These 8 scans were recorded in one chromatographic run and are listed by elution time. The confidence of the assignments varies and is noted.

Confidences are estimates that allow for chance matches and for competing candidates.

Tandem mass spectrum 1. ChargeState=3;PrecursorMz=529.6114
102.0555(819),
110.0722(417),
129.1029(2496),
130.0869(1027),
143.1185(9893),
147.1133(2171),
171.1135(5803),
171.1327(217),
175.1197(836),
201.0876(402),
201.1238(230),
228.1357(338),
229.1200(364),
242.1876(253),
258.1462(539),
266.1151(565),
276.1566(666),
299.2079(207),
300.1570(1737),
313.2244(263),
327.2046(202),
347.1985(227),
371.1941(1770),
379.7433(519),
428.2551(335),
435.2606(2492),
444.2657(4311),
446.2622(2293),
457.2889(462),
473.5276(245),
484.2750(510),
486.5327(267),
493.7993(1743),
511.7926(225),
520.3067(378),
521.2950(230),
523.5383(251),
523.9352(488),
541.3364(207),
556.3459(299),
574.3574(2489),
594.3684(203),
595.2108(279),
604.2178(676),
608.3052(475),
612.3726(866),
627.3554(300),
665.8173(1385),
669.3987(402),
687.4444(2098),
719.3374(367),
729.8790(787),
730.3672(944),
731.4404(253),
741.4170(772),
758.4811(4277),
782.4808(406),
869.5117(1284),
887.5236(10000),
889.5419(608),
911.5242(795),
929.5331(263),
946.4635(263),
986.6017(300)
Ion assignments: none made
Possible identities: no peptide assigned
Observed mass: 1585.812 Da

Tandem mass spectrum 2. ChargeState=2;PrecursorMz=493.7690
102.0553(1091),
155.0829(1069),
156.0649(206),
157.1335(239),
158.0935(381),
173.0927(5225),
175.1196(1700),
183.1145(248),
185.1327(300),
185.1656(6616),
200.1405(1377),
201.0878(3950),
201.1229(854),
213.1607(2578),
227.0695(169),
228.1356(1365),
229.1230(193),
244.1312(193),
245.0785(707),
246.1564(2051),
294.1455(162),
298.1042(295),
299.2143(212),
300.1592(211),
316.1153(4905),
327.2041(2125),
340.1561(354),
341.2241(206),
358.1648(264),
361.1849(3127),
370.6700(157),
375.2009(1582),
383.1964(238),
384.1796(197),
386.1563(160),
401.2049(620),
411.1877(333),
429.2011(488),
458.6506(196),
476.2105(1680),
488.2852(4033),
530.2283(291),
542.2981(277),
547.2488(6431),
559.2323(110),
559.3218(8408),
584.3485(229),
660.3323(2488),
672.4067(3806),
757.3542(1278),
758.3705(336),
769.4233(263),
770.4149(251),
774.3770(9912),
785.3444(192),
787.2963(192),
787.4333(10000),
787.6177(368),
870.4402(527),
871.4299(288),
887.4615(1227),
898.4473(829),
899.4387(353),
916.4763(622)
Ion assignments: 559.3218 y5 | 173.0927 a2 | 488.2852 y4 | 201.0878 b2 | 672.4067 y6 | 246.1564 y2 | 175.1196 y1 | 375.2009 y3 | 102.0553 imm E | 158.0935 y1-NH3 | 411.1877 b4-NH3 | 298.1042 b3-NH3 | 542.2981 y5-NH3 | 769.4233 y7-NH3
Possible identities: {"AENLALEAR": 0.99}
Bonds covered: 7 of 8
Observed mass: 985.523 Da

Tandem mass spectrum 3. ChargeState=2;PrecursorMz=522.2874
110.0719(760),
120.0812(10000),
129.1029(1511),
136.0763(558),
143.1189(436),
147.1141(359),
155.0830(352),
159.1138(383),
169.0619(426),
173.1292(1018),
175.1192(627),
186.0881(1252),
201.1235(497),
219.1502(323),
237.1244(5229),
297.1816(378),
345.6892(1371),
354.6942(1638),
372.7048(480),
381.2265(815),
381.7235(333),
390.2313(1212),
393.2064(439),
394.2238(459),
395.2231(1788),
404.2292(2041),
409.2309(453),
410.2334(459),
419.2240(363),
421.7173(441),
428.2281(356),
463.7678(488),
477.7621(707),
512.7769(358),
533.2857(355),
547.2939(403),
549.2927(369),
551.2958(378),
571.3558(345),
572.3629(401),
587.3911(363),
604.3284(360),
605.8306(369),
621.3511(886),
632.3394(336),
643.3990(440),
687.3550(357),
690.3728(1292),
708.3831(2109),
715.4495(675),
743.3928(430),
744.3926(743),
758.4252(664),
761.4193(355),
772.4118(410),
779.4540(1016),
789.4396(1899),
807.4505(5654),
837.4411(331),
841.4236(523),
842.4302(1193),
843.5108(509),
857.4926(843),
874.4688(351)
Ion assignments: none made
Possible identities: no peptide assigned
Observed mass: 1042.560 Da

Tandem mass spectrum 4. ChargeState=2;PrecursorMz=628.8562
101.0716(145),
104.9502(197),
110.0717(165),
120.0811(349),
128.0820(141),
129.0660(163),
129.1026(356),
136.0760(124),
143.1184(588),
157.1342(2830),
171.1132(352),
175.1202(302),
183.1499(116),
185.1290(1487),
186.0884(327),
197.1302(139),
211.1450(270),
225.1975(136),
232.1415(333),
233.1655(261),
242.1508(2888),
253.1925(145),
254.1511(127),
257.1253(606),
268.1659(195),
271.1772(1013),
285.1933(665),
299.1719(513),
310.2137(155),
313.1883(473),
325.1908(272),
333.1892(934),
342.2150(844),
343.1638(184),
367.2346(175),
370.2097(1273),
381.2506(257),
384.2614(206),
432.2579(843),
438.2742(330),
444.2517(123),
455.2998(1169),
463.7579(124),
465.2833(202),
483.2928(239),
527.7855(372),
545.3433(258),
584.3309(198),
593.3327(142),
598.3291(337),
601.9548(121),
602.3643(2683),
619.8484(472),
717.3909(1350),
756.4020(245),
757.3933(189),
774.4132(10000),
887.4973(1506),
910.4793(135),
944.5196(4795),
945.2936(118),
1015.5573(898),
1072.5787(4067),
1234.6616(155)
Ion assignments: 774.4132 y7 | 242.1508 b2 | 887.4973 y8 | 370.2097 b3 | 455.2998 a4 | 333.1892 y2 | 1015.5573 y9 | 342.2150 a3 | 143.1184 imm K(ac) | 619.8484 parent-H2O++ | 129.1026 y1-H2O | 756.4020 y7-H2O | 483.2928 b4 | 465.2833 b4-H2O | 584.3309 y10-H2O++ | 757.3933 y7-NH3 | 101.0716 imm Q | 593.3327 y10++ | 444.2517 y8++
Possible identities: {"AK(ac)QLLAEAGWK": 0.65}
Observed mass: 1255.698 Da

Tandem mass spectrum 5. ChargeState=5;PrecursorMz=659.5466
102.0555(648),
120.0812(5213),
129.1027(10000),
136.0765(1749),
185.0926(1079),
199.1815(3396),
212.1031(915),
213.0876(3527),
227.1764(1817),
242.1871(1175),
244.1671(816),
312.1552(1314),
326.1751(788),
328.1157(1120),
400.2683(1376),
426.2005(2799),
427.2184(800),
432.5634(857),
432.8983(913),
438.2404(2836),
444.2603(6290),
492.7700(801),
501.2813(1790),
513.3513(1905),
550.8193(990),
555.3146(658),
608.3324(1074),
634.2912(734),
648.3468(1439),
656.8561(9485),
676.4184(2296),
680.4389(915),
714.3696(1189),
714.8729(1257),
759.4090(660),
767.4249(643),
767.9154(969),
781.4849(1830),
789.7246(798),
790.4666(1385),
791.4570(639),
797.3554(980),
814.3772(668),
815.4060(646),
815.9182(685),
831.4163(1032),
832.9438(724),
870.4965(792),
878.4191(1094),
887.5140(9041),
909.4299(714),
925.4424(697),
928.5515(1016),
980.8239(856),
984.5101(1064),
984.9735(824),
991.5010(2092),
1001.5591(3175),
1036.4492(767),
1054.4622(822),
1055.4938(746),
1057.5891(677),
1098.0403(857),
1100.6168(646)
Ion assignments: none made
Possible identities: unidentified
Observed mass: 3292.697 Da

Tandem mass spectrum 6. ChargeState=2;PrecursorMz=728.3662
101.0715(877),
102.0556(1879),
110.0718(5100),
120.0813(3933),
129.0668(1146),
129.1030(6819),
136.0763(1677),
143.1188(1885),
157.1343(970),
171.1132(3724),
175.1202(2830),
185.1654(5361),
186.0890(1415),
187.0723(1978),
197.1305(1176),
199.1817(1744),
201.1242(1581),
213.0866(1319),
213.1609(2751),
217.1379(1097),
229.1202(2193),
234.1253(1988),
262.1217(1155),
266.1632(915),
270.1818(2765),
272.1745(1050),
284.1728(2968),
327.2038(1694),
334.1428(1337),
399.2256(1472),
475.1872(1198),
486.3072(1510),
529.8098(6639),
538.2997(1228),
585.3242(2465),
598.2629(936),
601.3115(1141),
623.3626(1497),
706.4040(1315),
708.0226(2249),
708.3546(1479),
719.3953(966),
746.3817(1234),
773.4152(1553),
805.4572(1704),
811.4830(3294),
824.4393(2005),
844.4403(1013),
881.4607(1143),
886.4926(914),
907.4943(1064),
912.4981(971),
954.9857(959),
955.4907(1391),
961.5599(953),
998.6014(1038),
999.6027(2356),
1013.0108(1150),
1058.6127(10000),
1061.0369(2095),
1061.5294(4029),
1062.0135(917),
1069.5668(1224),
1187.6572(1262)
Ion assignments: none made
Possible identities: no confident match
Observed mass: 1454.718 Da

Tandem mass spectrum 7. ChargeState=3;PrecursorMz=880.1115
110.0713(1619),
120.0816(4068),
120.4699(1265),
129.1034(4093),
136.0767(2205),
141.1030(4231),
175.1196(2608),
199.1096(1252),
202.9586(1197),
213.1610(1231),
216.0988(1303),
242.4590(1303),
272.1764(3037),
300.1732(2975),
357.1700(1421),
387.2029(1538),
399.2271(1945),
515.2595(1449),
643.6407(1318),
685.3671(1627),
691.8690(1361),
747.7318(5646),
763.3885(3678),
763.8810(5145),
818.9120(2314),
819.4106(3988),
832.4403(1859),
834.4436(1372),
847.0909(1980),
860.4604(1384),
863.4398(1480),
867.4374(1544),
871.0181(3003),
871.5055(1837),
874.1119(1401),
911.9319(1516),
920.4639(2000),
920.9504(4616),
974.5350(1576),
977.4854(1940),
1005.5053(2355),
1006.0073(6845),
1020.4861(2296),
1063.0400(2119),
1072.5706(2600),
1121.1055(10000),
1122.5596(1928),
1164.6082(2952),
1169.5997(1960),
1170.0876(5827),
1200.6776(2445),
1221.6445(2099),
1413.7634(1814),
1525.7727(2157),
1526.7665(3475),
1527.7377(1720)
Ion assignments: none made
Possible identities: unidentified
Observed mass: 2637.313 Da

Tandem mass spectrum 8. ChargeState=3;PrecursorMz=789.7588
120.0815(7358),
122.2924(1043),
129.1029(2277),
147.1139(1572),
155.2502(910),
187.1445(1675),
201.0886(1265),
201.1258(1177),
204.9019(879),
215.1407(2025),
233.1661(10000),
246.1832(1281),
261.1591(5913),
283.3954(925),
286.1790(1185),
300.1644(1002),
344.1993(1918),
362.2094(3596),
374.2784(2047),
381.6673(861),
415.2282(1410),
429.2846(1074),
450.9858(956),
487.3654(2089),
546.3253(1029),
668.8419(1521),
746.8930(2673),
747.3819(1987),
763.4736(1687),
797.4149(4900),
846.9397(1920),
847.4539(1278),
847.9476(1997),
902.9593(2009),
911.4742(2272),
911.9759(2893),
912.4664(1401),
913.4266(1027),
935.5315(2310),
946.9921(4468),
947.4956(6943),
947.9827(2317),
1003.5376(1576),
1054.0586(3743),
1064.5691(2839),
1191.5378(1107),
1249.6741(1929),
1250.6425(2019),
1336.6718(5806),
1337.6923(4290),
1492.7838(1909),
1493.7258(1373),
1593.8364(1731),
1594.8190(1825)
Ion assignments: none made
Possible identities: unidentified
Observed mass: 2366.255 Da

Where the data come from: Species of origin: Desulfofundulus sp. TPOSR. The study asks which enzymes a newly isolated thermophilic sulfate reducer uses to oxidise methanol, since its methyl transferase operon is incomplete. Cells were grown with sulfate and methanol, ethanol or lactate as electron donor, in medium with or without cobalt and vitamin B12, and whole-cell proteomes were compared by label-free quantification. Cell pellets sonicated in Tris-HCl, reduced (DTT), denatured (urea), alkylated (acrylamide), protein aggregation capture on magnetic beads, trypsin digestion, C8 cleanup; nanoLC C18 50 min gradient, Orbitrap Exploris 480 MS/MS, label-free quantification. The peptides come from proteins digested with trypsin. Measured on Orbitrap Exploris 480 (HCD).